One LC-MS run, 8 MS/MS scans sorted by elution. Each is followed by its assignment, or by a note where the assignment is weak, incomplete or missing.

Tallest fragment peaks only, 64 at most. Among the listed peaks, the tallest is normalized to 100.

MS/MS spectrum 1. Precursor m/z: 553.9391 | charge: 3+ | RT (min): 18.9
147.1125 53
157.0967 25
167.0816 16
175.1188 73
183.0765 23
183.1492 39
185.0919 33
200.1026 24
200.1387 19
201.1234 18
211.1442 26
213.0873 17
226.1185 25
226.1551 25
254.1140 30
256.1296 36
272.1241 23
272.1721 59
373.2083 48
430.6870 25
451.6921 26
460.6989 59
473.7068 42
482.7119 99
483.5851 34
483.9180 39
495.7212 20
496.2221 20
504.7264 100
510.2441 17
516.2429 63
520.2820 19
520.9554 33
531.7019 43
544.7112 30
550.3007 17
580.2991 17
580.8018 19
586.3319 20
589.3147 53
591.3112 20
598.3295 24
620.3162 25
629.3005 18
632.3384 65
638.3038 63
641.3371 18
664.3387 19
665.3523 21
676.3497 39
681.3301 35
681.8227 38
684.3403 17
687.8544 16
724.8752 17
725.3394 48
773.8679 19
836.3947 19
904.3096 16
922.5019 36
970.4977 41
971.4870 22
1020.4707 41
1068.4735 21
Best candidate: LPSSPASPSPKGT[+79.9663]PEK [0.90]; or LPSSPASPS[+79.9663]PKGTPEK [0.10]
These differ only in where the modification sits.
Explained intensity: 34% | Residues whose order the peaks leave open: P5-S7, P8-S9, P10-T13, P14-E15
Matched peaks (first sequence):
  638.3038 y12^2
  516.2429 y15^3
  147.1125 y1
  589.3147 y12-H3PO4^2
  373.2083 y3
  725.3394 y14^2
  1020.4707 y9
  676.3497 y14-H3PO4^2
  183.1492 a2
  681.8227 y13^2
  922.5019 y9-H3PO4
  256.1296 int SPA
  254.1140 int PSS-H2O
  211.1442 b2
  272.1241 int PSS
  773.8679 y15^2
  836.3947 y7
  629.3005 y12-H2O^2
  724.8752 y15-H3PO4^2

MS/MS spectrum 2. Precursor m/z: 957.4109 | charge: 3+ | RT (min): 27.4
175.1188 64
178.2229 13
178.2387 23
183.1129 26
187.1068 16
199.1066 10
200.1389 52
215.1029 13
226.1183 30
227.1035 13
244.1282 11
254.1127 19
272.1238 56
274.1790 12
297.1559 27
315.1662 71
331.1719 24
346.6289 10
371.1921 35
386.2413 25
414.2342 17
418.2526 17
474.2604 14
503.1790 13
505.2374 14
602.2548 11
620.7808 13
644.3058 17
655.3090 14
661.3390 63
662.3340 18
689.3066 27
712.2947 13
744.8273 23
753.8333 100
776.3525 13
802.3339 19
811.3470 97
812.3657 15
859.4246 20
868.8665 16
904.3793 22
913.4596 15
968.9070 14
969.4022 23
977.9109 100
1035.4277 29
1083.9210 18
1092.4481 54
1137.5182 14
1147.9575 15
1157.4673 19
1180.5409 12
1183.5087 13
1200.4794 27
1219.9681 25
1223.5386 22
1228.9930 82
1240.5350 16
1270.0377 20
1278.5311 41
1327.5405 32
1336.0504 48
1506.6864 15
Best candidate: AKDVGSENDFADDEHSTFEDNESRR [0.99]
Explained intensity: 75% | Residues whose order the peaks leave open: A1-K2, S6-E7, S16-D20, N21-E22, S23-R24
Matched peaks:
  977.9109 y16^2
  753.8333 y12^2
  811.3470 y13^2
  1228.9930 y21^2
  315.1662 b3
  175.1188 y1
  661.3390 y5
  272.1238 int DVG
  1092.4481 y18^2
  200.1389 b2
  1336.0504 y23^2
  1278.5311 y22^2
  1327.5405 y23-NH3^2
  1035.4277 y17^2
  1200.4794 y20^2
  689.3066 y11^2
  297.1559 b3-H2O
  183.1129 b2-NH3
  386.2413 a4
  331.1719 y5^2
  744.8273 y12-H2O^2
  969.4022 y16-NH3^2
  1223.5386 y10-NH3
  904.3793 y15^2
  802.3339 y13-H2O^2
  1083.9210 y18-NH3^2
  418.2526 y3
  644.3058 y5-NH3
  414.2342 b4
  868.8665 y14^2
  187.1068 int DV-CO
  1147.9575 y19-H2O^2
  968.9070 y16-H2O^2
  215.1029 int DV
  620.7808 y10^2
  244.1282 int KD
  199.1066 b4-NH3^2

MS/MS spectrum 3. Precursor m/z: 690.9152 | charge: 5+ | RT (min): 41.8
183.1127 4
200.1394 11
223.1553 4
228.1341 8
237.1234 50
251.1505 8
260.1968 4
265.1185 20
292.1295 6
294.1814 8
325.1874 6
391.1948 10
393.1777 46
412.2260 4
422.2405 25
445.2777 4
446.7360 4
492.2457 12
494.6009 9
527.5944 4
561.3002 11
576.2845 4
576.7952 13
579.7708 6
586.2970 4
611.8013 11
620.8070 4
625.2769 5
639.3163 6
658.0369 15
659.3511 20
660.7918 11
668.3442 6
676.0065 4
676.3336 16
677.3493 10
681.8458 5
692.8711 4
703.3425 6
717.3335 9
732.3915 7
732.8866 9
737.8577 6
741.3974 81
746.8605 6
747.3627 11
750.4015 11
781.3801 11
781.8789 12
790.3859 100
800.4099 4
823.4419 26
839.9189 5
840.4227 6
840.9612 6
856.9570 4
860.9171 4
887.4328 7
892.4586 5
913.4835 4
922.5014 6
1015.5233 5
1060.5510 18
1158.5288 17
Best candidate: HLTQQDTRPAEQSLDMDDKDYSEADGLSER [0.90]
Explained intensity: 11% | Residues whose order the peaks leave open: H1-L2, T3-E11, L14-D15, M16-E23, G26-L27, S28-R30
Matched peaks:
  676.3336 y6
  561.3002 y5
  747.3627 y7
  391.1948 y3
  251.1505 b2
  746.8605 b13^2
  703.3425 b12^2
  639.3163 b11^2
  737.8577 b13-H2O^2
  860.9171 b15^2
  223.1553 a2

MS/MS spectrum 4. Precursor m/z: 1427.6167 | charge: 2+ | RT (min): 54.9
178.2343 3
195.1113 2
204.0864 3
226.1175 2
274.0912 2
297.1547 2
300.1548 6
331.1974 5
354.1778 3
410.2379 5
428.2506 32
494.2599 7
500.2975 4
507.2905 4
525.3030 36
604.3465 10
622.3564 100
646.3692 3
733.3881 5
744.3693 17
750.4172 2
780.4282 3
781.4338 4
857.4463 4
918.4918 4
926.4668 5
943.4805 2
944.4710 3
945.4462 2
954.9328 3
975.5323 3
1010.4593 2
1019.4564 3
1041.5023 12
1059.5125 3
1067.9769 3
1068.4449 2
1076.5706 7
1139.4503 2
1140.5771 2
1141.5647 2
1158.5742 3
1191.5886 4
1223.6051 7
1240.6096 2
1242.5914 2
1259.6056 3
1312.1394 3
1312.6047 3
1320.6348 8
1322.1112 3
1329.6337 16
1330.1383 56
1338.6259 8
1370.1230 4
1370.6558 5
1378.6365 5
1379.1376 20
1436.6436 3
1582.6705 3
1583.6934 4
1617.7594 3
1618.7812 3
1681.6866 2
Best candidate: FPVREDLS[+79.9663]DVT[+79.9663]DEDTGPAQPPPPSK [0.95]
Explained intensity: 58% | Residues whose order the peaks leave open: F1-R4, E5-D6, S8-D12, P17-A18, P23-K25
Matched peaks:
  622.3564 y6
  525.3030 y5
  428.2506 y4
  744.3693 b6
  1041.5023 b9-H3PO4
  604.3465 y6-H2O
  1320.6348 y13
  1076.5706 y11
  1378.6365 precursor-H3PO4^2
  926.4668 b8-H3PO4
  733.3881 y7-NH3
  410.2379 y4-H2O
  331.1974 y3
  507.2905 y5-H2O
  857.4463 b7
  500.2975 b4
  918.4918 y9
  1191.5886 y12
  975.5323 y10
  1617.7594 y16-H3PO4
  354.1778 int GPAQ
  1140.5771 b10-H3PO4
  195.1113 int PP
  750.4172 y7
  297.1547 int PAQ
  226.1175 int QP

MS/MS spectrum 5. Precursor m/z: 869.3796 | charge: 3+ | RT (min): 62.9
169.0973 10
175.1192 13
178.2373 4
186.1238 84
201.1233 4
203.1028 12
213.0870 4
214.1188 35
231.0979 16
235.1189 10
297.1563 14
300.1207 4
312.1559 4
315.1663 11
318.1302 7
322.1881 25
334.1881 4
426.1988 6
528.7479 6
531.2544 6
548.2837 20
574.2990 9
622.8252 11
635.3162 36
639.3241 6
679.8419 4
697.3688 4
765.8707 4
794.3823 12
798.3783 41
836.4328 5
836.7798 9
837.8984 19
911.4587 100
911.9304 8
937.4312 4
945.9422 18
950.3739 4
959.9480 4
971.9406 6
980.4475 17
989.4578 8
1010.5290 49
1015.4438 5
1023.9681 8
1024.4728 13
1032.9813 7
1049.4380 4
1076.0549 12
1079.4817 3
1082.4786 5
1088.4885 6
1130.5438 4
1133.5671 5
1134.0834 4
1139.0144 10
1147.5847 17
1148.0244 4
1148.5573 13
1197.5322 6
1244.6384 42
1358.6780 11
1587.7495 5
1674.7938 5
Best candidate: NVTESSS[+79.9663]FSGGDNPHVLYSPEFR [0.90]; or NVTESS[+79.9663]SFSGGDNPHVLYSPEFR [0.05]
These differ only in where the modification sits.
Explained intensity: 79% | Residues whose order the peaks leave open: N1-V2, E4-F8, G11-D12, P20-E21
Matched peaks (first sequence):
  911.4587 y7
  186.1238 a2
  1010.5290 y8
  1244.6384 y10
  798.3783 y6
  635.3162 y5
  214.1188 b2
  322.1881 y2
  548.2837 y4
  837.8984 y15^2
  945.9422 y17-H3PO4^2
  1147.5847 y9
  231.0979 int TE
  297.1563 b3-H2O
  175.1192 y1
  203.1028 int TE-CO
  794.3823 y14^2
  1358.6780 y11
  622.8252 y10^2
  315.1663 b3
  235.1189 int PH
  574.2990 y9^2
  989.4578 y18-H3PO4^2
  1032.9813 y19-H3PO4^2
  318.1302 int TES
  426.1988 b4-H2O
  531.2544 y4-NH3
  1587.7495 y14
  1674.7938 y15
  300.1207 int TES-H2O
  1148.0244 y21-H3PO4^2
  697.3688 int PHVLYS
  213.0870 int TE-H2O
  937.4312 b18-H3PO4^2
  201.1233 int VT
  334.1881 int PHV
  765.8707 y13^2
  679.8419 y11^2

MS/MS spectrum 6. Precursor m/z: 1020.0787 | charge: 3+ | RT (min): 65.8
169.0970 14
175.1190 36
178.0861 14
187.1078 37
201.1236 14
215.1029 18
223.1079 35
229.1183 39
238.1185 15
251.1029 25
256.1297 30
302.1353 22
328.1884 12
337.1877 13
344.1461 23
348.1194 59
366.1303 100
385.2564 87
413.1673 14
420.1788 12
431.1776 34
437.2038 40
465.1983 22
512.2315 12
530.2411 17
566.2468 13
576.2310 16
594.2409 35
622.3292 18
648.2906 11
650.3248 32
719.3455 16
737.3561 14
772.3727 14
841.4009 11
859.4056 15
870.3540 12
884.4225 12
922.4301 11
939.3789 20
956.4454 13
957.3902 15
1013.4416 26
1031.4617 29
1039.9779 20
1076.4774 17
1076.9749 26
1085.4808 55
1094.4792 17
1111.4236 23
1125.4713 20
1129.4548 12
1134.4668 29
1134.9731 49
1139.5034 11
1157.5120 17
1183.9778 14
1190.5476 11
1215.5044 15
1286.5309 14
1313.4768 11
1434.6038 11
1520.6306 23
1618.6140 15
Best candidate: YSDVEVPASVTGHSFAS[+79.9663]DGDSGTC[+57.0215]S[+79.9663]PLR [0.80]; or YSDVEVPASVTGHSFAS[+79.9663]DGDSGT[+79.9663]C[+57.0215]SPLR [0.05]; or something else [0.15]
These differ only in where the modification sits.
Matched peaks (first sequence):
  366.1303 b3
  385.2564 y3
  348.1194 b3-H2O
  1134.9731 y22-H3PO4^2 isotope
  437.2038 a4
  229.1183 int VE
  187.1078 int SV
  175.1190 y1
  223.1079 a2
  594.2409 b5
  431.1776 int SDVE
  256.1297 int PAS
  1134.4668 y22-H3PO4^2
  1031.4617 y10-H3PO4
  251.1029 b2
  1111.4236 y10-H2O
  344.1461 int DVE
  302.1353 int SDV
  465.1983 b4
  939.3789 y8-H2O
  215.1029 int DV
  576.2310 b5-H2O
  238.1185 int PAS-H2O
  957.3902 y8
  1618.6140 y15-H3PO4
  859.4056 y8-H3PO4
  169.0970 int PA
  201.1236 int VT
  772.3727 y7-H3PO4
  566.2468 a5
  870.3540 y7
  328.1884 int VEV
  1313.4768 y12-H3PO4

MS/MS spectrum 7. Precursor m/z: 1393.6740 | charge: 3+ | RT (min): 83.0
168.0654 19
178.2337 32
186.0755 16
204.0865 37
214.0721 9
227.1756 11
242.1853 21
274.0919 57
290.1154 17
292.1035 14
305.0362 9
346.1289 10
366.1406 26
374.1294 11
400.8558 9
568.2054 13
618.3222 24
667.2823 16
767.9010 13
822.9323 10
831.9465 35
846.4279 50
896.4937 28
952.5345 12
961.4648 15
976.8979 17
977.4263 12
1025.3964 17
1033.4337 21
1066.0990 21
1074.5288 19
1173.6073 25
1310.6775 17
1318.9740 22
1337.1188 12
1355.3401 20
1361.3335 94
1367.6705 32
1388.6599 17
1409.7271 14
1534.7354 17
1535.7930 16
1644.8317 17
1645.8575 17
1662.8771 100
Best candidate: GSYMEVEDNRS[+79.9663]QVETEDLILKPGVVHVIDIDRGEEK [0.55]; or GSYMEVEDNRSQVET[+79.9663]EDLILKPGVVHVIDIDRGEEK [0.25]; or something else [0.20]
These differ only in where the modification sits.
Matched peaks (first sequence):
  1662.8771 y15
  846.4279 y7
  831.9465 y15^2
  1173.6073 y10
  618.3222 y5
  1074.5288 y9
  290.1154 b3-H2O
  1310.6775 y11
  1025.3964 b9
  1645.8575 y15-NH3
  667.2823 b6
  961.4648 y8
  1409.7271 y12
  568.2054 b5
  952.5345 y17^2
  822.9323 y15-H2O^2

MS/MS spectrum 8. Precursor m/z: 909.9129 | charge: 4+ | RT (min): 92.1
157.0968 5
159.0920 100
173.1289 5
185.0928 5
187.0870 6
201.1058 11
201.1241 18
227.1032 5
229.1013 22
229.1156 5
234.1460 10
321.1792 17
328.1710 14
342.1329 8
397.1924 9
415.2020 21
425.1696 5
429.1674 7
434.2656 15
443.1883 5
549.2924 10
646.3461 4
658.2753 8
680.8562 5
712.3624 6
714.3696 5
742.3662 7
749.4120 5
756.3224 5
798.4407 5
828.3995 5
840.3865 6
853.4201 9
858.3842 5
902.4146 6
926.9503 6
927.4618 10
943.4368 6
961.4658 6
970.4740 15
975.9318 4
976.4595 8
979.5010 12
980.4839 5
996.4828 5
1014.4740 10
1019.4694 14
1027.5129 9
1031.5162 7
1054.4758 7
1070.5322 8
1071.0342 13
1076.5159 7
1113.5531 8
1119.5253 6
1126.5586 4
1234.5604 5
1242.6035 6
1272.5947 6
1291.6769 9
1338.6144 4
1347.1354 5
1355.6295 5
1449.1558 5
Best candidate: DLWPMVSPEDTQSLSFSEES[+79.9663]PSKETSLDISSK [0.95]
Explained intensity: 72% | Residues whose order the peaks leave open: D1-L2, P4-V6, S7-Q12, S13-L14, S17-S20, P21-K23, E24-T25, S26-L27, S31-K32
Matched peaks:
  159.0920 imm. W
  229.1013 int PM
  415.2020 b3
  201.1241 a2
  321.1792 y3
  970.4740 y18-H3PO4^2
  434.2656 y4
  1019.4694 y18^2
  328.1710 int PMV
  1071.0342 y20-H3PO4^2 isotope
  979.5010 y9
  201.1058 int PM-CO
  549.2924 y5
  234.1460 y2
  397.1924 b3-H2O
  853.4201 y16-H3PO4^2
  1291.6769 y12
  1070.5322 y20-H3PO4^2
  658.2753 int PEDTQS
  342.1329 int PED
  429.1674 int SPED
  742.3662 b6
  902.4146 y16^2
  1242.6035 y23-H3PO4^2
  926.9503 y17-H3PO4^2
  1119.5253 y20^2
  185.0928 int SP
  1355.6295 y25-H3PO4^2
  749.4120 y7
  157.0968 int SP-CO
  680.8562 y13-H3PO4^2
  229.1156 b2
  227.1032 int PE
  714.3696 a6
  975.9318 y17^2
  646.3461 y12^2

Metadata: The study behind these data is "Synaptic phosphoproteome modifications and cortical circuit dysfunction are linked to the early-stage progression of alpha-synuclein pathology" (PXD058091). The sample analysed here came from Mus musculus. Mice were injected in the cortex or striatum with mouse alpha-synuclein preformed fibrils (PFFs) or monomeric alpha-synuclein as control to model early synucleinopathy. Phosphoproteomics of sensorimotor cortex homogenates 3 months post-injection compares PFF- versus monomer-injected animals for each injection site. Sample conditions: strain: C57; material: sensorimotor cortex homogenate; treatment: alpha-synuclein preformed fibrils; time: 3 months post-injection; extract: phosphopeptide enrichment (PolyMAC). Enzyme: trypsin. Instrument and fragmentation method: Orbitrap Fusion Lumos, HCD.